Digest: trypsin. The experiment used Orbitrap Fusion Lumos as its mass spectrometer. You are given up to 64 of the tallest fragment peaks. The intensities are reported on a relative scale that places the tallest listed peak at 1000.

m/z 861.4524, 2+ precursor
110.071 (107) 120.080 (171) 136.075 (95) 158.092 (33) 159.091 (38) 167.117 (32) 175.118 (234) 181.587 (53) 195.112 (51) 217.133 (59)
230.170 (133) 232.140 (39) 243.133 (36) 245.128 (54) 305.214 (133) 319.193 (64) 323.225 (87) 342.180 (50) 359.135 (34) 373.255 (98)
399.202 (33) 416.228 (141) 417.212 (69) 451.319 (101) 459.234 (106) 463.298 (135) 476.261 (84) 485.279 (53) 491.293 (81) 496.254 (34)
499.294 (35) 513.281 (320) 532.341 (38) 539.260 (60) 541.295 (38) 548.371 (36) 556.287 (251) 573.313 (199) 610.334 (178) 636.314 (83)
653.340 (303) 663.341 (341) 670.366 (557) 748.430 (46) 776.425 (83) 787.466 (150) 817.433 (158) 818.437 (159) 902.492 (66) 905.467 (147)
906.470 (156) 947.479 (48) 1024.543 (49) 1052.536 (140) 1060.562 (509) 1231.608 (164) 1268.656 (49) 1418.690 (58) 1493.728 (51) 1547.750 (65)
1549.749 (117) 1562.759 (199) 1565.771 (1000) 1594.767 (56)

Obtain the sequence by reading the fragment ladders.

Precursor record: m/z 861.4524 | charge 2+ | neutral mass 1720.890 Da.

Take water plus a proton (19.018) as the start and read the y series from the C-terminus:
y1 175.118: +156.100 = R
y2 232.140: +57.022 = G
y4 476.261: +244.121 = maybe F + P, or L/I + M; order not shown
y5 573.313: +97.052 = P
y6 670.366: +97.053 = P
y7 817.433: +147.067 = F
y(n) 1231.608: +414.175 = unidentified residues
Taking the last y ion from MH+ leaves 490.29 = W with the terminal +304.21

With a proton (1.007) as the starting point, the b ladder from the N-terminus reads:
b1 491.293: +490.286 = W with the terminal +304.21
b3 663.341: +172.048 = maybe D + G; order not shown
b4 776.425: +113.084 = L/I
b5 905.467: +129.042 = E
b6 1052.536: +147.069 = F

These steps get as far as [TMTpro]-W<172.048>LEFPP<244.121>GR, leaving the gaps open. L is written for L/I.

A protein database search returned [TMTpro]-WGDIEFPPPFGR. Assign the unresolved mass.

GD weighs 172.048, for the gap of 172.048.
PF weighs 244.121, for the gap of 244.121.
The peptide's calculated mass is 1720.890 Da.

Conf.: 0.99
Interpreted peaks: 120.08 is imm F, 158.09 is y1-NH3, 159.09 is imm W, 175.12 is y1, 232.14 is y2, 305.21 is tag ion, 342.18 is internal FPP, 399.20 is internal PPFG, 459.23 is y4-NH3, 463.30 is a1, 476.26 is y4, 491.29 is b1, 496.25 is internal PPPFG, 556.29 is y5-NH3, 573.31 is y5, 653.34 is y6-NH3, 663.34 is b3, 670.37 is y6, 748.43 is a4, 776.43 is b4, 817.43 is y7, 818.44 is y7 13C, 905.47 is b5, 906.47 is b5 13C, 1024.54 is a6, 1052.54 is b6, 1231.61 is y11